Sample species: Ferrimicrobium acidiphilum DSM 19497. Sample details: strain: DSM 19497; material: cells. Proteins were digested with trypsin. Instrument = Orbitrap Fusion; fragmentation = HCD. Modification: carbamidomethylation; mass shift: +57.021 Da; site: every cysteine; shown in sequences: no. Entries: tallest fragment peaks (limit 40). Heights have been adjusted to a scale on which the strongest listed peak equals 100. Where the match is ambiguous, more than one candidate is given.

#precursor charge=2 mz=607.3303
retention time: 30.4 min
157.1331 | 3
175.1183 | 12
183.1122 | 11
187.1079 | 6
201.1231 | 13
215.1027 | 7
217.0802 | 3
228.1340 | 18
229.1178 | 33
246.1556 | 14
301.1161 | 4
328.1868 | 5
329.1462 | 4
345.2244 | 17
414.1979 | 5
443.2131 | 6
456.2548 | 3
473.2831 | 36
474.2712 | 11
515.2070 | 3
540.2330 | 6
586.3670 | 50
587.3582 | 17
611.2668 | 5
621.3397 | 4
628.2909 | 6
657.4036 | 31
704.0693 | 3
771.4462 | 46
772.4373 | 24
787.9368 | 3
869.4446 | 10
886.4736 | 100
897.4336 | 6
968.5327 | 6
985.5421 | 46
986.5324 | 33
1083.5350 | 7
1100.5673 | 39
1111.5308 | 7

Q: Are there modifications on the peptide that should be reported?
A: Yes. Mods: deamidation on N2.

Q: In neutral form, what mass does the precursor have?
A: 1212.646 Da, from (m/z − 1.00728) × 2.

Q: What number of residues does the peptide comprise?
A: It contains 11 residues.

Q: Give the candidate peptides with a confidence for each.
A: LN[+0.9840]VDNALQVAR - very strong, 99%

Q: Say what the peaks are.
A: {"y1": 175.12, "y2": 246.16, "y3": 345.22, "y4": 473.28, "y5": 586.37, "y6": 657.40, "y7": 771.45, "y8": 886.47, "y9": 985.54, "y10": 1100.57, "b2": 229.12, "b3": 328.19, "b4": 443.21, "b6": 628.29, "y4-NH3": 456.25, "y10-NH3": 1083.54, "b5-NH3": 540.23, "b6-NH3": 611.27, "a2": 201.12, "internal-N[+0.9840]V-CO": 187.11, "internal-N[+0.9840]V": 215.10, "internal-QV": 228.13, "internal-DNA": 301.12, "internal-VDN": 329.15, "internal-DNAL": 414.20}

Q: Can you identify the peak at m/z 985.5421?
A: m/z 985.5421 represents y9, namely the last 9 residues (VDNALQVAR), charge 1+.